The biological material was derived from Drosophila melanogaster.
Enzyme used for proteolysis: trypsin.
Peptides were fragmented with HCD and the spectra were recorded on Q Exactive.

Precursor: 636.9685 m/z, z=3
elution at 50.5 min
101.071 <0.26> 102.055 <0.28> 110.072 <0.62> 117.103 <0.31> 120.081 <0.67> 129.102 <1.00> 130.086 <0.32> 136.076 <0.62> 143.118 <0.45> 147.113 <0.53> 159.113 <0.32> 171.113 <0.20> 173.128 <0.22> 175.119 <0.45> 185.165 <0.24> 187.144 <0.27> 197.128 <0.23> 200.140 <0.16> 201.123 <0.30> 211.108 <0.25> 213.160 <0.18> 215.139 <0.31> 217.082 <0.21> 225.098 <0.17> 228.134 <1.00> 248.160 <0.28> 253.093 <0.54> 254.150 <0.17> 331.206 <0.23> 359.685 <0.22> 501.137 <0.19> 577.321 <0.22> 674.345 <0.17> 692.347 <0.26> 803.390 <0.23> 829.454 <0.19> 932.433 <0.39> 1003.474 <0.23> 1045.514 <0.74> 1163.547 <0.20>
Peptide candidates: {"DHKDHIDENLDSELTK": "fairly high"}
Elemental formula: C79H125N23O32 | Calculated mass: 1907.8861 Da | Share of listed intensity explained: 32% | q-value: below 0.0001 | Protein match: IP09819p (Dmel\CG15602, Q4QQ70) | Location: 122-137 | Taxon: Drosophila melanogaster | Observed mass: 1907.884 Da | Order taken from the database: D1-H2, K3-I6, D7-L10, S12-L14
Peak labels:
101.071 <0.26>(unknown) 102.055 <0.28>(E immonium) 110.072 <0.62>(H immonium) 117.103 <0.31>(unknown) 120.081 <0.67>(unknown) 129.102 <1.00>(y1-H2O) 130.086 <0.32>(y1-NH3) 136.076 <0.62>(unknown) 143.118 <0.45>(unknown) 147.113 <0.53>(y1) 159.113 <0.32>(unknown) 171.113 <0.20>(unknown) 173.128 <0.22>(unknown) 175.119 <0.45>(unknown) 185.165 <0.24>(unknown) 187.144 <0.27>(unknown) 197.128 <0.23>(unknown) 200.140 <0.16>(unknown) 201.123 <0.30>(unknown) 211.108 <0.25>(unknown) 213.160 <0.18>(unknown) 215.139 <0.31>(unknown) 217.082 <0.21>(unknown) 225.098 <0.17>(a2) 228.134 <1.00>(unknown) 248.160 <0.28>(y2) 253.093 <0.54>(b2) 254.150 <0.17>(unknown) 331.206 <0.23>(unknown) 359.685 <0.22>(unknown) 501.137 <0.19>(unknown) 577.321 <0.22>(y5) 674.345 <0.17>(unknown) 692.347 <0.26>(y6) 803.390 <0.23>(unknown) 829.454 <0.19>(unknown) 932.433 <0.39>(unknown) 1003.474 <0.23>(unknown) 1045.514 <0.74>(unknown) 1163.547 <0.20>(y10)